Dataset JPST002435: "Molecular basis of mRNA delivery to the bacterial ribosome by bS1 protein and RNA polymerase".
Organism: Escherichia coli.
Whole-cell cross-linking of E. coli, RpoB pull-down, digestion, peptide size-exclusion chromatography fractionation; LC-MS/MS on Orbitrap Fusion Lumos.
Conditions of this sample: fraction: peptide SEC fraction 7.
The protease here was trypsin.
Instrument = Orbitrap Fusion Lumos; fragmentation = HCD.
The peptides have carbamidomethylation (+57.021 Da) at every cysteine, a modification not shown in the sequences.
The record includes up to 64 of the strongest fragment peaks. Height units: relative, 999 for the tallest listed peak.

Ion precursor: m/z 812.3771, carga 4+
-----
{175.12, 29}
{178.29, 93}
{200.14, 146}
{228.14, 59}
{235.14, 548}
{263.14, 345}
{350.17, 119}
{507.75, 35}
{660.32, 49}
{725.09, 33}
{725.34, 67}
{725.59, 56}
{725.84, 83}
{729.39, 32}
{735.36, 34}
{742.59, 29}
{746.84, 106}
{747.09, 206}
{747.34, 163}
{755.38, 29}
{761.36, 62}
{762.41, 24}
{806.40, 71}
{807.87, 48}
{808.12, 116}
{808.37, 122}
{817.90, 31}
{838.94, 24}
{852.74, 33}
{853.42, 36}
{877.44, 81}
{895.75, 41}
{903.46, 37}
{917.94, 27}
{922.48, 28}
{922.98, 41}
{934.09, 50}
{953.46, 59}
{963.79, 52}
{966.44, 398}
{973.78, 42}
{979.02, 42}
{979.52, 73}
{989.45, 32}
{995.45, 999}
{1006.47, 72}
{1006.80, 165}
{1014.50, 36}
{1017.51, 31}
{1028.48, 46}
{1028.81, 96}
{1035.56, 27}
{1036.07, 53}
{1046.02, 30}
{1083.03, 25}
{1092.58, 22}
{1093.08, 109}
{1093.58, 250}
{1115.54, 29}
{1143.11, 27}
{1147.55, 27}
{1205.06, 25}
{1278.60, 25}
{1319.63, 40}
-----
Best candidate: YVSPDEFDEMKAEALAMGFTHAACGPFVR
ID confidence: 99%
Modifications: only the fixed ones; Elemental formula: C144H212N36O44S3; Precursor mass error: +5.3 ppm; Matched intensity: 77%; Bond coverage: 23 of 28; Measured neutral mass: 3245.479 Da; Residues the ladder does not order: G18-F19, C24-V28
Marked peaks:
175.12  y(1)
200.14  internal KA
235.14  a(2)
263.14  b(2)
350.17  b(3)
507.75  y(9)++
660.32  y(12)++
725.09  y(26)++++
725.34  y(26)++++ iso1
725.59  y(26)++++ iso2
725.84  y(13)++
735.36  y(6)
746.84  y(27)++++
747.09  y(27)++++ iso1
747.34  y(27)++++ iso2
761.36  y(14)++
806.40  y(7)
807.87  prec-H2O++++
808.12  prec-NH3++++
808.37  prec-NH3++++ iso1
817.90  y(15)++
852.74  y(23)+++
853.42  y(16)++
877.44  y(8)
895.75  y(24)+++
917.94  y(17)++
934.09  y(25)+++
953.46  y(18)++
966.44  y(26)+++
995.45  y(27)+++
1014.50  y(9)
1017.51  y(19)++
1028.48  y(28)+++
1028.81  y(28)+++ iso1
1083.03  y(20)++
1115.54  y(10)
1147.55  y(21)++
1205.06  y(22)++
1278.60  y(23)++
1319.63  y(12)